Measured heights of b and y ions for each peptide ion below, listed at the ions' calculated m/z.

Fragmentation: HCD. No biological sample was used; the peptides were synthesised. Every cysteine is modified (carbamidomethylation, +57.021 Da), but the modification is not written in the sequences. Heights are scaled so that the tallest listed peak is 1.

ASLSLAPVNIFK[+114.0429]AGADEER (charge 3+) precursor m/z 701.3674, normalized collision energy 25
159.076 0.040 (b2)
175.119 0.060 (y1)
272.160 0.050 (b3)
304.162 0.030 (y2)
359.193 0.080 (b4)
433.204 0.020 (y3)
472.277 0.060 (b5)
495.236 0.040 (y8++)
543.314 0.060 (b6)
548.231 0.030 (y4)
568.770 0.040 (y9++)
619.268 0.030 (y5)
676.290 0.160 (y6)
678.388 0.030 (b12++)
682.334 0.080 (y11++)
747.327 0.140 (y7)
780.394 1.000 (y13++)
815.913 0.740 (y14++)
835.449 0.020 (b16++)
872.455 0.200 (y15++)
915.971 0.310 (y16++)
972.513 0.060 (y17++)
989.465 0.080 (y8)
1136.533 0.130 (y9)
1249.617 0.020 (y10)
1363.660 0.040 (y11)
1559.781 0.030 (y13)

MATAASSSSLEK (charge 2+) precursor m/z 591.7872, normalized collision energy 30
147.113 0.050 (y1)
203.085 0.510 (b2)
276.155 0.060 (y2)
304.133 0.290 (b3)
375.170 0.070 (b4)
389.239 0.030 (y3)
404.706 0.010 (y8++)
440.225 0.020 (y9++)
446.207 0.040 (b5)
476.271 0.070 (y4)
490.748 0.070 (y10++)
533.239 0.020 (b6)
563.304 0.100 (y5)
650.336 0.240 (y6)
737.368 0.780 (y7)
808.405 1.000 (y8)
879.442 0.540 (y9)
980.490 0.640 (y10)
1051.527 0.210 (y11)

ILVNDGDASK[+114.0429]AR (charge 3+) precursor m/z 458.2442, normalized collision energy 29
175.119 0.190 (y1)
227.175 0.670 (b2)
244.651 0.020 (y3++)
246.156 0.400 (y2)
288.167 0.070 (y4++)
323.685 0.080 (y5++)
326.244 0.050 (b3)
381.199 0.020 (y6++)
409.709 0.050 (y7++)
440.287 0.050 (b4)
467.223 0.150 (y8++)
488.294 0.420 (y3)
524.244 0.320 (y9++)
555.314 0.060 (b5)
573.779 0.230 (y10++)
575.326 1.000 (y4)
612.335 0.020 (b6)
630.321 0.080 (y11++)
646.363 0.760 (y5)
727.362 0.070 (b7)
761.390 0.370 (y6)
818.411 0.680 (y7)
933.438 0.740 (y8)
1047.481 0.520 (y9)

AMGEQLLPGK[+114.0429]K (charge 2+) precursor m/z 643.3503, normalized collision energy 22
147.113 0.050 (y1)
203.085 0.050 (b2)
260.106 0.030 (b3)
389.149 0.080 (b4)
446.272 0.030 (y3)
449.279 0.020 (y7++)
513.801 0.030 (y8++)
517.208 0.060 (b5)
542.311 0.230 (y9++)
543.325 1.000 (y4)
607.832 0.060 (y10++)
630.292 0.200 (b6)
656.409 0.290 (y5)
743.376 0.390 (b7)
769.493 0.170 (y6)
840.428 0.010 (b8)
897.552 0.140 (y7)
1026.594 0.020 (y8)
1083.616 0.140 (y9)
1139.588 0.060 (b10)

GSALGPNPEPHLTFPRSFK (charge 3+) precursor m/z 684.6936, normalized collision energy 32
145.061 0.054 (b2)
147.113 0.109 (y1)
216.098 0.207 (b3)
329.182 0.087 (b4)
386.203 0.076 (b5)
566.817 0.033 (y9++)
615.343 0.500 (y10++)
634.367 0.109 (y5)
728.391 0.707 (y12++)
781.436 0.130 (y6)
785.412 0.196 (y13++)
833.939 0.391 (y14++)
862.449 1.000 (y15++)
882.483 0.217 (y7)
918.991 0.152 (y16++)
954.510 0.033 (y17++)
995.567 0.174 (y8)
1132.626 0.065 (y9)
1229.679 0.446 (y10)
1455.774 0.076 (y12)

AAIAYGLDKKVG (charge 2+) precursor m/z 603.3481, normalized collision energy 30
143.081 0.179 (b2)
175.108 0.214 (y2)
256.166 1.000 (b3)
303.203 0.179 (y3)
327.203 0.643 (b4)
431.298 0.322 (y4)
440.250 0.179 (y8++)
475.769 0.393 (y9++)
490.266 0.143 (b5)
532.311 0.643 (y10++)
546.325 0.107 (y5)
547.287 0.071 (b6)
565.832 0.393 (b11++)
567.830 0.143 (y11++)
659.409 0.071 (y6)
660.372 0.107 (b7)
716.430 0.571 (y7)
775.398 0.071 (b8)
879.493 0.750 (y8)
950.531 0.750 (y9)
1031.588 0.214 (b10)
1063.615 0.071 (y10)

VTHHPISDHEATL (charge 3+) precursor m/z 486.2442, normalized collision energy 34
132.102 0.860 (y1)
201.123 0.370 (b2)
233.150 0.870 (y2)
238.124 0.050 (b4++)
286.651 0.050 (b5++)
338.182 0.710 (b3)
343.193 0.040 (b6++)
475.241 0.710 (b4)
491.746 0.060 (y9++)
512.752 1.000 (b9++)
560.275 0.110 (y10++)
570.288 0.130 (y5)
572.294 0.070 (b5)
577.273 0.830 (b10++)
612.791 0.320 (b11++)
628.805 0.060 (y11++)
685.378 0.050 (b6)
772.347 0.180 (y7)
885.431 0.050 (y8)
887.437 0.420 (b8)
982.484 0.440 (y9)
1024.496 0.040 (b9)
1119.543 0.090 (y10)

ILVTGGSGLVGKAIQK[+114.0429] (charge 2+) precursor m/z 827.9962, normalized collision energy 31
227.175 1.000 (b2)
261.156 0.520 (y1)
326.244 0.230 (b3)
389.214 0.260 (y2)
427.292 0.060 (b4)
484.313 0.050 (b5)
502.298 0.100 (y3)
573.336 0.110 (y4)
614.854 0.060 (y12++)
665.378 0.160 (y13++)
685.388 0.060 (b8)
701.430 0.130 (y5)
714.912 0.210 (y14++)
758.452 0.710 (y6)
771.454 0.080 (y15++)
798.472 0.090 (b9)
857.520 0.330 (y7)
897.540 0.060 (b10)
970.604 0.090 (y8)
1027.626 0.290 (y9)
1114.658 0.220 (y10)
1153.694 0.130 (b13)
1171.679 0.260 (y11)
1228.701 0.400 (y12)
1266.778 0.220 (b14)
1329.749 0.500 (y13)
1394.837 0.120 (b15)
1428.817 0.150 (y14)

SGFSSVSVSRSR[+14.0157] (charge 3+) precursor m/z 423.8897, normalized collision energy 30
145.061 0.070 (b2)
189.135 0.040 (y1)
276.167 0.010 (y2)
292.129 0.030 (b3)
353.204 0.060 (y6++)
402.738 0.070 (y7++)
446.254 0.330 (y8++)
489.770 1.000 (y9++)
563.304 0.350 (y10++)
591.815 0.250 (y11++)
705.400 0.030 (y6)

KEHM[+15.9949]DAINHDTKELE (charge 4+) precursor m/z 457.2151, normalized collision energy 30
148.060 1.000 (y1)
198.106 0.108 (b3++)
258.145 0.046 (b2)
261.145 0.246 (y2)
271.623 0.062 (b4++)
329.137 0.185 (b5++)
364.655 0.154 (b6++)
364.835 0.154 (b9+++)
390.187 0.031 (y3)
395.204 0.338 (b3)
403.177 0.169 (b10+++)
421.197 0.108 (b7++)
436.211 0.231 (y7++)
436.859 0.031 (b11+++)
477.886 0.138 (y12+++)
478.219 0.261 (b8++)
479.558 0.031 (b12+++)
493.233 0.154 (y8++)
518.282 0.077 (y4)
522.572 0.138 (b13+++)
523.572 0.062 (y13+++)
546.748 0.046 (b9++)
549.775 0.169 (y9++)
560.267 0.138 (b14+++)
566.586 0.092 (y14+++)
585.293 0.277 (y10++)
604.262 0.077 (b10++)
619.330 0.338 (y5)
642.807 0.261 (y11++)
654.786 0.185 (b11++)
657.266 0.031 (b5)
716.325 0.092 (y12++)
718.833 0.046 (b12++)
728.303 0.062 (b6)
734.357 0.338 (y6)
783.354 0.062 (b13++)
841.387 0.031 (b7)
871.416 0.031 (y7)
985.458 0.031 (y8)

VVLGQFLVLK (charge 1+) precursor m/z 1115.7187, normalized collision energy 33
147.113 0.080 (y1)
199.144 0.330 (b2)
260.197 0.310 (y2)
312.228 0.260 (b3)
359.265 0.240 (y3)
369.250 0.140 (b4)
472.349 0.380 (y4)
497.308 0.460 (b5)
619.418 0.310 (y5)
644.377 1.000 (b6)
747.476 0.080 (y6)
757.461 0.830 (b7)
804.498 0.260 (y7)
856.529 0.250 (b8)
917.582 0.230 (y8)

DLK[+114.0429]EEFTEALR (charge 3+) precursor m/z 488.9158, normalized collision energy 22
175.119 0.060 (y1)
229.118 0.220 (b2)
244.645 0.020 (y4++)
288.203 0.080 (y2)
295.169 0.230 (y5++)
300.653 0.010 (b4++)
359.240 0.340 (y3)
365.174 0.050 (b5++)
368.703 0.110 (y6++)
433.224 0.020 (y7++)
438.709 0.060 (b6++)
471.256 0.130 (b3)
488.283 0.760 (y4)
489.232 0.090 (b7++)
497.746 0.030 (y8++)
553.754 0.030 (b8++)
589.330 0.630 (y5)
600.299 0.050 (b4)
618.815 1.000 (y9++)
729.341 0.190 (b5)
736.399 0.160 (y6)
865.441 0.030 (y7)
876.410 0.140 (b6)
977.457 0.030 (b7)
994.484 0.010 (y8)

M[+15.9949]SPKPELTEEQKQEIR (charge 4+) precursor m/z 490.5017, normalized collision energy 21
235.075 0.205 (b2)
273.156 0.023 (y4++)
288.203 0.091 (y2)
387.535 0.091 (y9+++)
400.205 0.045 (b7++)
401.233 0.114 (y6++)
425.230 0.023 (y10+++)
465.754 0.114 (y7++)
500.595 0.091 (y12+++)
515.250 0.023 (b9++)
530.275 0.205 (y8++)
543.293 0.045 (y13+++)
545.304 0.068 (y4)
575.644 1.000 (y14+++)
580.799 0.386 (y9++)
604.655 0.364 (y15+++)
637.341 0.091 (y10++)
686.318 0.023 (b6)
750.389 0.295 (y12++)